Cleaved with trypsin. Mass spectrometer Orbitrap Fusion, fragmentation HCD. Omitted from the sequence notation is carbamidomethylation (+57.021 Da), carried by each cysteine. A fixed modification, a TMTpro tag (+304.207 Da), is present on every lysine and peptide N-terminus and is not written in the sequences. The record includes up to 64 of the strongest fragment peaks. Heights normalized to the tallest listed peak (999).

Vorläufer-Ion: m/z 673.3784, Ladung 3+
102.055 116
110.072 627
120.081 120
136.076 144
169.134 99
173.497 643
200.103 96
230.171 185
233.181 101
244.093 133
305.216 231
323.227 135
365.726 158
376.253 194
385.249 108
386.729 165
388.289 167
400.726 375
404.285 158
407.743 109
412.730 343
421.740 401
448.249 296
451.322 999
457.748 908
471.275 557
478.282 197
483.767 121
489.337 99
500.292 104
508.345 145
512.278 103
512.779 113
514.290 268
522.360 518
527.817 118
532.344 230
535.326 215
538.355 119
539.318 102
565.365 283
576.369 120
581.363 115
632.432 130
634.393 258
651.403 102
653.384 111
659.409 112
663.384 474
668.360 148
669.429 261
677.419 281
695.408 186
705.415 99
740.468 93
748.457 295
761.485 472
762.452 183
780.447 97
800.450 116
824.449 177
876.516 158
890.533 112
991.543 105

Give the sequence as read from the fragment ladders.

The precursor's neutral mass is 2017.113 Da, given m/z 673.3784 and charge 3+.

Beginning at water plus a proton (19.018), read the y ions from the C-terminus:
y1 451.322: +432.304 = K(+304.21)
y2 522.360: +71.038 = A
y3 669.429: +147.069 = F
y4 740.468: +71.039 = A
From the last y ion to the intact peptide (MH+): 1277.65 = residues left unassigned

With a proton (1.007) as the starting point, the b ladder from the N-terminus reads:
b1 376.253: +375.246 = A with the terminal +304.21
b2 489.337: +113.084 = L/I
b3 576.369: +87.032 = S
b4 677.419: +101.050 = T
b5 748.457: +71.038 = A
b6 876.516: +128.059 = Q
b7 991.543: +115.027 = D

b 991.543 plus y 740.468 differs from the neutral mass plus two protons by 287.12 = possibly T + W

Sequence with mass gaps: ALSTAQD<gap 287.12>AFAK. Any L could be I.

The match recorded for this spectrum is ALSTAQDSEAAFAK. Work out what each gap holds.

287.12: SEA, 287.112 by calculation
Whole peptide: calculated 2017.098 Da, measured 2017.113.

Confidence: 90%
What each peak is: y1 (451.322), y2 (522.360), y3 (669.429), y4 (740.468), y7^2+ (514.290), b1 (376.253), b2 (489.337), b3 (576.369), b4 (677.419), b5 (748.457), b6 (876.516), b7 (991.543), b4-H2O (659.409), imm. E (102.055), imm. F (120.081), intact tag (305.216)
Likely interfering peptide: YLNEAAGAAAEEAK [z=3] - b2 (581.363), y3 (651.403), b3 (695.408), y4 (780.447), b4 (824.449)